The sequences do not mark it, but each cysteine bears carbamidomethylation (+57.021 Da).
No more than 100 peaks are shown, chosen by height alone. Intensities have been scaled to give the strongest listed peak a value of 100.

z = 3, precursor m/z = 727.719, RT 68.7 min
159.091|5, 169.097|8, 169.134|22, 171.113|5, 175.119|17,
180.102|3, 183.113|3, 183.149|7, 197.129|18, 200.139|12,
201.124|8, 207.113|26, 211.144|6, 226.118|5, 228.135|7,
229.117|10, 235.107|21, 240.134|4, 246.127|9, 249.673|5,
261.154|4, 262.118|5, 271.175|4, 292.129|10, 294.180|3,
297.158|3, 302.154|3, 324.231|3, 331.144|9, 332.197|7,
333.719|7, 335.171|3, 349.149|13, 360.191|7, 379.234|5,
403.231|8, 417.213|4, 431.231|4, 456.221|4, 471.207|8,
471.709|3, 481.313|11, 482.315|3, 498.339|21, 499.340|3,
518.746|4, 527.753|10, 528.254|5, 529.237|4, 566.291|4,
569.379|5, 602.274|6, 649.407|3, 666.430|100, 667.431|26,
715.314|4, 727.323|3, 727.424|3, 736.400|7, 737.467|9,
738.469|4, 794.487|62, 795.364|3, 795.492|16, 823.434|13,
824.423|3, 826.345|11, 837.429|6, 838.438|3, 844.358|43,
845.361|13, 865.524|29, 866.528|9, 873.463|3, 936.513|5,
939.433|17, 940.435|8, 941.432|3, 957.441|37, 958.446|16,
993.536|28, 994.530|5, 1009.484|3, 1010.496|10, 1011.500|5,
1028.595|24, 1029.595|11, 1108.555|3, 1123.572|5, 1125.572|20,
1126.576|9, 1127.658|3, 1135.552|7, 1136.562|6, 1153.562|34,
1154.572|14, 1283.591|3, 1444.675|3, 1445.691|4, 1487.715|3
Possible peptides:
* EWAGREDIPVYAGAPAPLLR | 0.99
Modified residues: none; Theoretical neutral mass: 2180.1378 Da; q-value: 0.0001; Precursor neutral mass: 2180.135 Da
Assigned peaks: 666.430 (y6); 794.487 (y8); 844.358 (b7); 957.441 (b8); 1153.562 (b10); 865.524 (y9); 207.113 (internal YA-28); 667.431 (y6 isotope); 1028.595 (y10); 169.134 (internal PV-28); 235.107 (internal YA); 498.339 (y4); 1125.572 (a10); 197.129 (internal PV); 939.433 (b8-18); 175.119 (y1); 795.492 (y8 isotope); 958.446 (b8 isotope); 1154.572 (b10 isotope); 845.361 (b7 isotope); 481.313 (y4-17); 826.345 (b7-18); 1029.595 (y10 isotope); 229.117 (internal DI); 292.129 (internal YAG); 527.753 (b9^2); 1126.576 (a10 isotope); 737.467 (y7); 866.528 (y9 isotope); 169.097 (internal AP); 201.124 (internal DI-28); 940.435 (b8-18 isotope); 183.149 (internal IP-28); 1135.552 (b10-18); 360.191 (internal PVY); 333.719 (y6^2); 211.144 (internal IP); 1136.562 (b10-18 isotope); 159.091 (imm. W); 569.379 (y5); 249.673 (y4^2); 528.254 (b9^2 isotope); 226.118 (internal GAP); 379.234 (internal PAPL); 240.134 (internal APA); 1445.691 (b13 isotope); 738.469 (y7 isotope); 271.175 (y2-17); 431.231 (internal PVYA); 518.746 (b9-18^2); 482.315 (y4-17 isotope); 1444.675 (b13); 297.158 (internal AGAP); 649.407 (y6-17); 941.432 (b8-18 2nd isotope); 1127.658 (y11); 499.340 (y4 isotope)

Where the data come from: Protein cleavage by trypsin. Instrument: Q Exactive, HCD.